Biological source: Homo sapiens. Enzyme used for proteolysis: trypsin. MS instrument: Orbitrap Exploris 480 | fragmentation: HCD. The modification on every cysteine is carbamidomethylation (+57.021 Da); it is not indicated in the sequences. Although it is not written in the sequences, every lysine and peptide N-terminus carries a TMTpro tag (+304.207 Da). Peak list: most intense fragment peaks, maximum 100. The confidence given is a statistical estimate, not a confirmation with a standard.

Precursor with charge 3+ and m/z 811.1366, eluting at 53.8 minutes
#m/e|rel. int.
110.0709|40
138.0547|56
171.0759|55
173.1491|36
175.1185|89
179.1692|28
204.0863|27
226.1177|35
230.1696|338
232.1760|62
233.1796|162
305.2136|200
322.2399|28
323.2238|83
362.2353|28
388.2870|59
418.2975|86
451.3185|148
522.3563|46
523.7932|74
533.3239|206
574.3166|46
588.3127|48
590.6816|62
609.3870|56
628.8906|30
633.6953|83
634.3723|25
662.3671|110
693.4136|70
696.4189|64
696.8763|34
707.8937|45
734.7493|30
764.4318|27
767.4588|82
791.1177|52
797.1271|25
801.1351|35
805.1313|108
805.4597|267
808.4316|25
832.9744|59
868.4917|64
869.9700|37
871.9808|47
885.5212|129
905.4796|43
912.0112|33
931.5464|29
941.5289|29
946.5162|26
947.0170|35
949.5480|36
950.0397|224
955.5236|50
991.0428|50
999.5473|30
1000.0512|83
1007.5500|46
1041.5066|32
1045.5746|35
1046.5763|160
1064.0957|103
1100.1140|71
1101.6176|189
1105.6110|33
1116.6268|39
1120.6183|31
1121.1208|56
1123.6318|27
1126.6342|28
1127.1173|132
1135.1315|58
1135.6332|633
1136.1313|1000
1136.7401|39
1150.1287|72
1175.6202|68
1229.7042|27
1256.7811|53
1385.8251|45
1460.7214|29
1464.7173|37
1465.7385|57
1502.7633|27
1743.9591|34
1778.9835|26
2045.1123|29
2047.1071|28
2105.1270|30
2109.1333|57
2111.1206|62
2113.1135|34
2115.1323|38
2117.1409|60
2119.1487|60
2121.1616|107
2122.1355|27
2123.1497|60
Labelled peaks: 451.3185: y1 +K; 522.3563: y2 +A; 609.3870: y3 +S; 696.4189: y4 +S; 767.4588: y5 +A; 1256.7811: y7 +GK; 628.8906: y7++; 1385.8251: y8 +E; 693.4136: y8++; 885.5212: y11++ +LRD; 590.6816: y11+++; 950.0397: y12++ +E; 633.6953: y12+++; 1007.5500: y13++ +D; 418.2975: b1 +L; 533.3239: b2 +D; 662.3671: b3 +E; 931.5464: b5 +LR; 1046.5763: b6 +D; 523.7932: b6++; 1175.6202: b7 +E; 588.3127: b7++; 832.9744: b9++ +GK; 868.4917: b10++ +A; 912.0112: b11++ +S; 955.5236: b12++ +S; 991.0428: b13++ +A; 941.5289: y12-NH3++; 946.5162: b12-H2O++; 947.0170: b12-NH3++; 634.3723: a3; 805.1313: prec-H2O+++; 805.4597: prec-NH3+++; 305.2136: intact tag
Best hit: LDELRDEGKASSAK
ID confidence: very high, 99%
Other possibilities: nothing close
Modifications: only the fixed ones | Elemental formula: C86[13C]21H182N22[15N]6O34 | Monoisotopic mass: 2430.3900 Da | Error: -0.8 ppm | Backbone bonds with an ion: 11 of 13 | Source protein: Albumin (ALB, P02768) | Location: 206-219 | Residues whose order the peaks leave open: L4-R5, G8-K9